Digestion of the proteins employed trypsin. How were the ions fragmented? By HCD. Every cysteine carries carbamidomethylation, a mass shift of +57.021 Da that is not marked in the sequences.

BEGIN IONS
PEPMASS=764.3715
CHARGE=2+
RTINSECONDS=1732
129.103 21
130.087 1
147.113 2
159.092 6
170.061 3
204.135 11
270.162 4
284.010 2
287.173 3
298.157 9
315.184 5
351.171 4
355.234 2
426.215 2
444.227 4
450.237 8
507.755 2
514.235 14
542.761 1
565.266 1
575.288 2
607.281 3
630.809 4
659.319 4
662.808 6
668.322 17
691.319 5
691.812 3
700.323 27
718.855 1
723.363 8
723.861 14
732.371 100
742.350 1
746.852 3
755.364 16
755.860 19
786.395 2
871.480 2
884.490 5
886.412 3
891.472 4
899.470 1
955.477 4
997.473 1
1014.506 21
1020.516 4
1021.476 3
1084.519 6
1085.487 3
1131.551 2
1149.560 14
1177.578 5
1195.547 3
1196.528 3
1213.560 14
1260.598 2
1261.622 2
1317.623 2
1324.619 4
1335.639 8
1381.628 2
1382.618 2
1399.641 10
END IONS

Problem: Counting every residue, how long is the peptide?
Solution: Residues: 12.

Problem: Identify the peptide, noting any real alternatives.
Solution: KWEEGRIDYM(ox)GK
Confidence: 0.99

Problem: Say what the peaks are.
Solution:
129.103	y1-H2O
130.087	y1-NH3
147.113	y1
159.092	Imm-W
204.135	y2
287.173	y3-CH4SO
298.157	b2-NH3
315.184	b2
351.171	y3
426.215	b3-H2O
444.227	b3
450.237	b7++
507.755	b8++
514.235	y4
542.761	y9++
565.266	y5-CH4SO
575.288	y10-CH4SO++
607.281	y10++
662.808	b10++
668.322	y11-CH4SO++
691.319	b11++
691.812	y11-NH3++
700.323	y11++
732.371	precursor-CH4SO++
742.350	y6
755.364	precursor-H2O++
755.860	precursor-NH3++
786.395	b6
871.480	a7
891.472	y8-CH4SO
899.470	b7
955.477	y8
997.473	b8-NH3
1014.506	b8
1020.516	y9-CH4SO
1084.519	y9
1149.560	y10-CH4SO
1177.578	b9
1195.547	y10-H2O
1196.528	y10-NH3
1213.560	y10
1317.623	b11-CH4SO
1324.619	b10
1335.639	y11-CH4SO
1381.628	b11
1382.618	y11-NH3
1399.641	y11

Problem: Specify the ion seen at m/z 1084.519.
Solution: Assignment for m/z 1084.519: y9, i.e. the last 9 residues (EGRIDYMGK), charge 1+.

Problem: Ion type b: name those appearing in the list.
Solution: b2, b3, b6, b7, b8, b9, b10 and b11.

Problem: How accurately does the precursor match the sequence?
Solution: The deviation from the calculated m/z of 764.3667 is +6.3 ppm.